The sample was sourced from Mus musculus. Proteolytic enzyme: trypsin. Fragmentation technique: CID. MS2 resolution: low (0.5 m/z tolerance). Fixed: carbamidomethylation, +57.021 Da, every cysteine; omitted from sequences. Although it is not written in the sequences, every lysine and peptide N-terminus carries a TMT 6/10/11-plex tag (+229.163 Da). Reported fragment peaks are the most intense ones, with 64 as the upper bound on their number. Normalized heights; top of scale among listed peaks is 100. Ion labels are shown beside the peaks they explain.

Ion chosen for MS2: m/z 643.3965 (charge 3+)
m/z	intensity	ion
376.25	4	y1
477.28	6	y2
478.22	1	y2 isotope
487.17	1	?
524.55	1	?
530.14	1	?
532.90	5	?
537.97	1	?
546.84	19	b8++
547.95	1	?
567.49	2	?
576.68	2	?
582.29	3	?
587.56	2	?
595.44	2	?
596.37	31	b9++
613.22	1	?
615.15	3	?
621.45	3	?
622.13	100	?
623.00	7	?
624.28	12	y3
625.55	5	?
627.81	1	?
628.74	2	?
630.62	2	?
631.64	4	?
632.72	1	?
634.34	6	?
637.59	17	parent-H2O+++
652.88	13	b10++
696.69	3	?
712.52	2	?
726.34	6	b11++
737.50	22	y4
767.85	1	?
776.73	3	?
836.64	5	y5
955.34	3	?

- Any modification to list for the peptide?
  No modification to report.

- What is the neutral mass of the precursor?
  1927.168 Da, obtained as 3 × (m/z − 1.00728).

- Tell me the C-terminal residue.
  The residue is lysine (K).

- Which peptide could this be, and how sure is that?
  1. VLQSIANHVLFTK (99%)

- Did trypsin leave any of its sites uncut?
  Missed cleavages: none.

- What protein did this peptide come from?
  Neurofibromin (Nf1, Q04690), residues 1447 to 1459.

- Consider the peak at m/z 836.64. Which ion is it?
  The ion at m/z 836.64 is y5, corresponding to the last 5 residues (VLFTK), charge 1+.